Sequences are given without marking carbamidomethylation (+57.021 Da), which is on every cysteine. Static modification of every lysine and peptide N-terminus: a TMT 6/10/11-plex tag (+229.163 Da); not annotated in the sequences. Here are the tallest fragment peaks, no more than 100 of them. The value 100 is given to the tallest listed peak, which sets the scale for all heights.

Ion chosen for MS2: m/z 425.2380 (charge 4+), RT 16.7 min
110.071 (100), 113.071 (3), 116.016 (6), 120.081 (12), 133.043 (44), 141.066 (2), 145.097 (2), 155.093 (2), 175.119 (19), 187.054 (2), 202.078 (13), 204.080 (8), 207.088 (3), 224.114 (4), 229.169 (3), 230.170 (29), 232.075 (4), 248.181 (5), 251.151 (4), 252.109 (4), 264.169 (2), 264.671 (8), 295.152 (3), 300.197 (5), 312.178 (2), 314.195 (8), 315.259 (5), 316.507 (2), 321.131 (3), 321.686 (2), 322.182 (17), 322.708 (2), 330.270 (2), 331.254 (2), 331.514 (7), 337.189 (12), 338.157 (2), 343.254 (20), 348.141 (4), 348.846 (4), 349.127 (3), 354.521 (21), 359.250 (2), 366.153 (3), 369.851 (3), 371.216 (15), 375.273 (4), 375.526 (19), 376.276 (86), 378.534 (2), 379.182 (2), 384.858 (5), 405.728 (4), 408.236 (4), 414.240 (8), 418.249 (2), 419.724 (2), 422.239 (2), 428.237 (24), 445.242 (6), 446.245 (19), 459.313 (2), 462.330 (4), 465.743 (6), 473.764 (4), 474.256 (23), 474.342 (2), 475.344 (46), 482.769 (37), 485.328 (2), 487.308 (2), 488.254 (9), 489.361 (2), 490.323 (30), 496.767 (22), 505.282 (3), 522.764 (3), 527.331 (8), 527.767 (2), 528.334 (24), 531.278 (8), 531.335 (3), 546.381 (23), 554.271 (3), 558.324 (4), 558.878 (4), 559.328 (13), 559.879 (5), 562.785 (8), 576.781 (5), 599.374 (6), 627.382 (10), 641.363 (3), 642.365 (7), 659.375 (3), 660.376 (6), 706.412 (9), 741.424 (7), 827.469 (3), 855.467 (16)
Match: LFHNNHCAVK (secure)
PTMs: only the fixed ones | Chemical formula: C70[13C]8H122N20[15N]2O18S | Monoisotopic mass: 1696.9237 Da | Share of listed intensity explained: 57% | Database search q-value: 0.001 | From protein: LysM domain-containing protein (EU348_04365, A0A411DJ78) | Neutral mass: 1696.923 Da
Fragment matches: {"110.071": "immonium H", "120.081": "immonium F", "133.043": "immonium C(cam)", "204.080": "internal CA-CO", "224.114": "internal HN-CO", "230.170": "cleaved tag", "232.075": "internal CA", "252.109": "internal HN", "314.195": "b3^2", "315.259": "a1", "331.514": "b6^3", "343.254": "b1", "359.250": "y1-NH3", "366.153": "internal HNN", "371.216": "b4^2", "376.276": "y1", "384.858": "b7^3", "419.724": "b5-NH3^2", "422.239": "y5^2", "428.237": "b5^2", "462.330": "a2", "475.344": "y2", "488.254": "b6-NH3^2", "490.323": "b2", "496.767": "b6^2", "527.767": "y7-NH3^2", "546.381": "y3", "576.781": "b7^2", "627.382": "b3", "706.412": "y4", "741.424": "b4", "827.469": "a5", "855.467": "b5"}

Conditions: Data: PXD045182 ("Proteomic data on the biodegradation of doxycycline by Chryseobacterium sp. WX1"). Sampled organism(s): Chryseobacterium sp. P567. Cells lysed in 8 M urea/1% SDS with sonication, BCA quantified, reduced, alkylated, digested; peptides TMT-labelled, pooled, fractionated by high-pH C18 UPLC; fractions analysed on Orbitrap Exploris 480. The peptides result from digestion with trypsin. Tandem mass spectra were obtained on Orbitrap Exploris 480 by means of HCD fragmentation.